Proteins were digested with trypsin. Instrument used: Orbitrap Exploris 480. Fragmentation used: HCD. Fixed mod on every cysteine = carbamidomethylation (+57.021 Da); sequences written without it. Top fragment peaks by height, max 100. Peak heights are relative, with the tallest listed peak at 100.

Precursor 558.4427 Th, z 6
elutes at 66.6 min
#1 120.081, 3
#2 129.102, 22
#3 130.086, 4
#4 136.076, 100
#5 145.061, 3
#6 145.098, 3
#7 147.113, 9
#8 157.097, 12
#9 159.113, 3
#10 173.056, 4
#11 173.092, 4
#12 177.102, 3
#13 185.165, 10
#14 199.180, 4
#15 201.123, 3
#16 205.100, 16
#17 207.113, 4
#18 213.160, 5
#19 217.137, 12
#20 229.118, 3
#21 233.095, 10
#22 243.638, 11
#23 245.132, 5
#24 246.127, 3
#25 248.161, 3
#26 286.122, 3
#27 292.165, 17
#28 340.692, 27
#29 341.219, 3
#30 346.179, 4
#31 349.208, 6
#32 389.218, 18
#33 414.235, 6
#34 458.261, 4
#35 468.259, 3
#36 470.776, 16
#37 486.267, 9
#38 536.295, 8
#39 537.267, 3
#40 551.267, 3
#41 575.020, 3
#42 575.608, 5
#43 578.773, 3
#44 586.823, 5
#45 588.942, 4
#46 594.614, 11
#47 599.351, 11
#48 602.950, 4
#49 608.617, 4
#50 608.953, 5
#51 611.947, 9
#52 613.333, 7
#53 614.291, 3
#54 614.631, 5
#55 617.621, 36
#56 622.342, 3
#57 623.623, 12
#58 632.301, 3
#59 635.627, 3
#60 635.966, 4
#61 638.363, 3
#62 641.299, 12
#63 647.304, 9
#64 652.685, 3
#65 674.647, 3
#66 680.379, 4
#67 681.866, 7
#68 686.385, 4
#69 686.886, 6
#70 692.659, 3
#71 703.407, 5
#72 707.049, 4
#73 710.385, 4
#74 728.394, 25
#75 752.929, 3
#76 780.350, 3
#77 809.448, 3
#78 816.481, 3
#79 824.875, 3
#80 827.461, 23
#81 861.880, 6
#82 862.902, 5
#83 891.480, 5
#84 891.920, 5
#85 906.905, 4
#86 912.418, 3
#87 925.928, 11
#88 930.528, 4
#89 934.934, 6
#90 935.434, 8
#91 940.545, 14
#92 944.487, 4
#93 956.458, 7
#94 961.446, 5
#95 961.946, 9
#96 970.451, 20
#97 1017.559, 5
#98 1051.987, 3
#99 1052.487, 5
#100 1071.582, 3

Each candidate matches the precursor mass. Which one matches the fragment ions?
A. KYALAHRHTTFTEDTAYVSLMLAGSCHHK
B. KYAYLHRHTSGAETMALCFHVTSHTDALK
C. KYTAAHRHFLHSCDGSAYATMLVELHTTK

The answer is C.

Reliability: high
Fragment matches:
- y1, 147.113
- y2, 248.161
- y3, 349.208
- y4, 486.267
- y4++, 243.638
- y5, 599.351
- y6, 728.394
- y7, 827.461
- y7++, 414.235
- y8, 940.545
- y8++, 470.776
- y9, 1071.582
- y9++, 536.295
- y10++, 586.823
- y11++, 622.342
- b2, 292.165
- b10++, 613.333
- b11++, 681.866
- b13+++, 537.267
- b14++, 862.902
- b14+++, 575.608
- b15+++, 594.614
- b16++, 934.934
- b16+++, 623.623
- b17++, 970.451
- b17+++, 647.304
- b18++, 1051.987
- y1-H2O, 129.102
- y1-NH3, 130.086
- y4-H2O, 468.259
- y6-H2O, 710.385
- y7-H2O, 809.448
- b16-H2O++, 925.928
- b17-H2O++, 961.446
- b17-NH3++, 961.946
- internal GS, 145.061
- internal TA-CO, 145.098
- internal DG, 173.056
- internal TA, 173.092
- internal LV-CO, 185.165
- internal VE-CO, 201.123
- internal TM-CO, 205.100
- internal LV, 213.160
- internal ML-CO, 217.137
- internal VE, 229.118
- internal TM, 233.095
- internal ML, 245.132
- internal TML, 346.179
- Imm-F, 120.081
- Imm-Y, 136.076
- b16++ isotope, 935.434
- b18++ isotope, 1052.487